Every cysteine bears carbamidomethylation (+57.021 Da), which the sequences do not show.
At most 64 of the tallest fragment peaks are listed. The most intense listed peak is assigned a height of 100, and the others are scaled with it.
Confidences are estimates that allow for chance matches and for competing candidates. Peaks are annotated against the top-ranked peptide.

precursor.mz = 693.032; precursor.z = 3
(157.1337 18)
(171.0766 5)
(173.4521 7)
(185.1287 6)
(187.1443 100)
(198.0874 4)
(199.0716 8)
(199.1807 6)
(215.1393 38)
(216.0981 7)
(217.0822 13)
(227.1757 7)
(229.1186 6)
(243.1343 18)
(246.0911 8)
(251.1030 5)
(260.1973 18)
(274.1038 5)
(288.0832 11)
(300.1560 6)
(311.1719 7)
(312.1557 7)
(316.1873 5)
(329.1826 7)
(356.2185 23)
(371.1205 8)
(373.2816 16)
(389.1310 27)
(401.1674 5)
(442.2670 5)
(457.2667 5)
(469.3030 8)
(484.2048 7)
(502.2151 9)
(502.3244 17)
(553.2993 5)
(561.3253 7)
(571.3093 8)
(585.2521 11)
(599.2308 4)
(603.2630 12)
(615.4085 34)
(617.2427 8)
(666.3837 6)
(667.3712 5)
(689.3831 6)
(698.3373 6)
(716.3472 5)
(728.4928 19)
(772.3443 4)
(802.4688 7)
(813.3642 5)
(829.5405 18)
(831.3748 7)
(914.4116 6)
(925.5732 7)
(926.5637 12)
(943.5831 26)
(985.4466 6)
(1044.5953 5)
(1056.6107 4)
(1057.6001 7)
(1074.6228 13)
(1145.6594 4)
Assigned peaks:
260.1973: y2
373.2816: y3
187.1443: y3++
502.3244: y4
615.4085: y5
728.4928: y6
829.5405: y7
943.5831: y8
1074.6228: y9
1145.6594: y10
215.1393: b2
316.1873: b3
603.2630: b6
716.3472: b7
831.3748: b8
925.5732: y8-H2O
926.5637: y8-NH3
1056.6107: y9-H2O
1057.6001: y9-NH3
585.2521: b6-H2O
698.3373: b7-H2O
813.3642: b8-H2O
914.4116: b9-H2O
985.4466: b10-H2O
198.0874: internal NT-H2O
199.0716: internal TD-H2O
199.1807: internal IL-CO
216.0981: internal NT
217.0822: internal TD
227.1757: internal IL
229.1186: internal DI
243.1343: internal LE
246.0911: internal MN
274.1038: internal TDG
288.0832: internal DGD
311.1719: internal NTI-H2O
329.1826: internal NTI
356.2185: internal ILE
389.1310: internal TDGD
401.1674: internal DGDI
442.2670: internal NTIL
457.2667: internal TILE
469.3030: internal ILEL
What it could be: {"TLTDGDIDTAMNTILELIK": "confident, 99%"}
Formula: C89H153N21O33S
Monoisotopic mass: 2076.0660 Da
Explained intensity: 80%
Source protein: Phenylalanine--tRNA ligase beta subunit (pheT, Q8RHB5)
Residues: 771-789
Taxon: Fusobacterium nucleatum
Measured neutral mass: 2076.074 Da
Order not shown by the fragments: T1-L2, D4-D6, I18-K19

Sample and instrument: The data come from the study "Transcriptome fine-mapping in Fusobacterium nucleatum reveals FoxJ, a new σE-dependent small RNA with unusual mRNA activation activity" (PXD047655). Derived from Fusobacterium nucleatum subsp. nucleatum ATCC 23726. Experimental condition: strain: ATCC 23726; material: cells; genome: NZ_CP028109.1. Protein digestion was performed with trypsin. Peptides were fragmented with HCD and the spectra were recorded on Orbitrap Fusion.